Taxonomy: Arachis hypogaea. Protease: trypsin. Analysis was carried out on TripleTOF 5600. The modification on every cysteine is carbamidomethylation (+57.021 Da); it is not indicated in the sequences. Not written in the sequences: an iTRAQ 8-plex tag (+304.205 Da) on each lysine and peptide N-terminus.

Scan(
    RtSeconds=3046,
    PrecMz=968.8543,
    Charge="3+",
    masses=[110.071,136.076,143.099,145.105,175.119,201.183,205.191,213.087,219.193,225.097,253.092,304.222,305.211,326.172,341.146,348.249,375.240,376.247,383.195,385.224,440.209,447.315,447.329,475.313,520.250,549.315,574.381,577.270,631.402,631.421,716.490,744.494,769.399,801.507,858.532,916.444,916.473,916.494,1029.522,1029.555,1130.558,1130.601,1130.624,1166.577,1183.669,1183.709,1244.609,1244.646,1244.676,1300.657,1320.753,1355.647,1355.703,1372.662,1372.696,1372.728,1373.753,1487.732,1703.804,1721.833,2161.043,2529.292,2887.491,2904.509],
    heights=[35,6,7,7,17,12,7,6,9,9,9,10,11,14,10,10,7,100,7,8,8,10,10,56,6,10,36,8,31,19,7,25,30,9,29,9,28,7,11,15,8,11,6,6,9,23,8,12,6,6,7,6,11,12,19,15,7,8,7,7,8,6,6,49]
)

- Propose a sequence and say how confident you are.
  - AVVGIGGPLDHPDQNTLFGYFNIR, probability 0.99

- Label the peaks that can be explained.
  immonium H 110.07
immonium Y 136.08
y(1) 175.12
int. PD 213.09
int. DH-CO 225.10
int. DH 253.09
tag ion 305.21
int. PLD 326.17
int. PDQ 341.15
a(1) 348.25
b(1) 376.25
int. GPLD 383.20
y(3)-NH3 385.22
a(2) 447.33
b(2) 475.31
y(4) 549.32
b(3) 574.38
b(4) 631.40
b(5) 744.49
y(6) 769.40
b(6) 801.51
b(7) 858.53
y(7) 916.47
y(8) 1029.56
y(9) 1130.60
b(10) 1183.71
y(10) 1244.65
b(22)-NH3^2 1300.66
b(11) 1320.75
y(11) 1372.70
y(12) 1487.73
y(14)-H2O 1703.80
y(14) 1721.83
y(19) 2161.04
y(23) 2529.29

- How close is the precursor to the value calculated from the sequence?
  That is an error of +6.0 ppm, since the calculated m/z is 968.8485.

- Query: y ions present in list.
  y1, y4, y6, y7, y8, y9, y10, y11, y12, y14, y19 and y23.

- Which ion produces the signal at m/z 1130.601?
  m/z 1130.601: y(9), the last 9 residues (TLFGYFNIR), charge 1+.